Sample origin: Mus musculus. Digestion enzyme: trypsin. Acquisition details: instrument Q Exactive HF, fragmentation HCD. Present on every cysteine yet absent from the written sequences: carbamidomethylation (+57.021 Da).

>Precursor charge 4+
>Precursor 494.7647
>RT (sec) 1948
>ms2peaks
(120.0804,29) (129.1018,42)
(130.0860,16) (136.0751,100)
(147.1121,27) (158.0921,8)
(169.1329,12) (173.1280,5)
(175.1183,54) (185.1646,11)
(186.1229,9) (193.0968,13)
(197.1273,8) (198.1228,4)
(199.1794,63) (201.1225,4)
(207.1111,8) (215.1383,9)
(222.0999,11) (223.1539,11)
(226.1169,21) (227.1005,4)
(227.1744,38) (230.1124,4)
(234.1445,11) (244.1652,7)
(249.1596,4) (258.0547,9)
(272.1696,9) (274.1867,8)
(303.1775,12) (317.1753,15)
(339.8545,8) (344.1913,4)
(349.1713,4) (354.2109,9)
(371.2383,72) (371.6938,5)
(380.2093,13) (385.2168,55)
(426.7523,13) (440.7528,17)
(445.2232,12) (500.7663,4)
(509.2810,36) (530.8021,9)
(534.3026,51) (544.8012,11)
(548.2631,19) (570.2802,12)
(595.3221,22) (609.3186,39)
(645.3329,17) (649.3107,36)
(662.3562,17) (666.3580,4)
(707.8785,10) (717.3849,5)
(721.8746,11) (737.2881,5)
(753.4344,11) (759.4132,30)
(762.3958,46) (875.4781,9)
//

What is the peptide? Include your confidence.
1) RLDERPIHAEPQYPVR (prob. 99%)

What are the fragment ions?
175.1183 y1, 274.1867 y2, 371.2383 y3, 186.1229 y3++, 534.3026 y4, 662.3562 y5, 759.4132 y6, 380.2093 y6++, 385.2168 b3, 440.7528 b7++, 509.2810 b8++, 339.8545 b8+++, 544.8012 b9++, 609.3186 b10++, 721.8746 b12++, 158.0921 y1-NH3, 354.2109 y3-NH3, 645.3329 y5-NH3, 371.6938 y6-NH3++, 500.7663 b8-NH3++, 169.1329 internal PV-CO, 197.1273 internal PV, 198.1228 internal PQ-CO, 226.1169 internal PQ, 227.1005 internal EP, 136.0751 immonium Y
Another precursor seems to contribute: ILITGAADSK, charge 2, m/z 494.78; its peaks: 147.1121 y1, 227.1744 b2, 234.1445 y2, 349.1713 y3, 548.2631 y6, 649.3107 y7, 762.3958 y8, 875.4781 y9